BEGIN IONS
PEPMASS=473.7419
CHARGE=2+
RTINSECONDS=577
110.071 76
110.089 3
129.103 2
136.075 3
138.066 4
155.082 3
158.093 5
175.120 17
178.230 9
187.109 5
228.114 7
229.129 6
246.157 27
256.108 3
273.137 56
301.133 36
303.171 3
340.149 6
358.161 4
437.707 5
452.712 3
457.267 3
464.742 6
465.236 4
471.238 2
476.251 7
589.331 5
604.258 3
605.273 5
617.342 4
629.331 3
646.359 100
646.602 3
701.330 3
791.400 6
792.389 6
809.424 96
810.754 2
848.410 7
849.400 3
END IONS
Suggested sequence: HYGLTEAR
Match confidence: very strong
PTMs: none; Error: +2.6 ppm; Explained intensity: 85%; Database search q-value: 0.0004
Fragment assignments:
  110.071 immonium H
  136.075 immonium Y
  158.093 y1-NH3
  175.120 y1
  229.129 y2-NH3
  246.157 y2
  273.137 a2
  301.133 b2
  340.149 b3-H2O
  464.742 prec-H2O²⁺
  465.236 prec-NH3²⁺
  471.238 b4
  476.251 y4
  589.331 y5
  629.331 y6-NH3
  646.359 y6
  701.330 b6
  791.400 y7-H2O
  792.389 y7-NH3
  809.424 y7

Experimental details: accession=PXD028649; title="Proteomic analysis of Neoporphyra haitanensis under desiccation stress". This sample is of Pyropia haitanensis origin. Sample details: material: thalli; treatment: desiccation to 5% relative water content. Protease for the digest: trypsin. Spectra were recorded on Orbitrap Fusion Lumos using HCD fragmentation.